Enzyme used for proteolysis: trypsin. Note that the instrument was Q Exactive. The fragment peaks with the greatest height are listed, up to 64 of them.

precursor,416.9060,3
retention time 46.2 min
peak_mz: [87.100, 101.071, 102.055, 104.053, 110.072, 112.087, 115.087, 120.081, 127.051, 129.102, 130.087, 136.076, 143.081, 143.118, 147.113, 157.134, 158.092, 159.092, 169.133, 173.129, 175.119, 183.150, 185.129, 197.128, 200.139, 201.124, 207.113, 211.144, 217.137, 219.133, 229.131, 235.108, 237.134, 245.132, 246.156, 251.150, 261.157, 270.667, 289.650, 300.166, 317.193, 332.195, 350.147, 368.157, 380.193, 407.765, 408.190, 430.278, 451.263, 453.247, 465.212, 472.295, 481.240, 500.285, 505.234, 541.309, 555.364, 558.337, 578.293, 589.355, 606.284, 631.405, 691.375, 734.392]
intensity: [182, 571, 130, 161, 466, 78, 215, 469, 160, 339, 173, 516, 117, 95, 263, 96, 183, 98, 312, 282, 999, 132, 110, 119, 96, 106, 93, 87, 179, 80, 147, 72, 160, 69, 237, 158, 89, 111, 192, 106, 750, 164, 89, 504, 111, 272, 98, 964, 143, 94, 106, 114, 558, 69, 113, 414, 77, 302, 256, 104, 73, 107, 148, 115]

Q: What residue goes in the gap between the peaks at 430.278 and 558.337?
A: The gap is 128.059, which matches glutamine (Q), residue mass 128.059.

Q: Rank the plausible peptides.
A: TEHLPLQLAAR (very high)

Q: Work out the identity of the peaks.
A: 101.07 (imm(Q)); 102.06 (imm(E)); 110.07 (imm(H)); 112.09 (imm(R-17)); 115.09 (AA-28 internal); 143.08 (AA internal); 157.13 (LA-28 internal); 158.09 (y1-17); 175.12 (y1); 183.15 (LP-28 internal); 185.13 (LA internal); 211.14 (LP internal); 229.13 (y2-17); 246.16 (y2); 251.15 (HL internal); 289.65 (b5^2+); 300.17 (y3-17); 317.19 (y3); 350.15 (b3-18); 368.16 (b3); 380.19 (EHL internal); 430.28 (y4); 453.25 (a4); 481.24 (b4); 541.31 (y5-17); 558.34 (y5); 578.29 (b5); 691.38 (b6)

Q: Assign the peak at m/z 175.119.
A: Assignment for m/z 175.119: y1, i.e. the last residue (R), charge 1+.

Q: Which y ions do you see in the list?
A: y1, y2, y3, y4 and y5.

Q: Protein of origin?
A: Tetratricopeptide repeat protein (MXAN_5499, Q1D131), residues 170 to 180.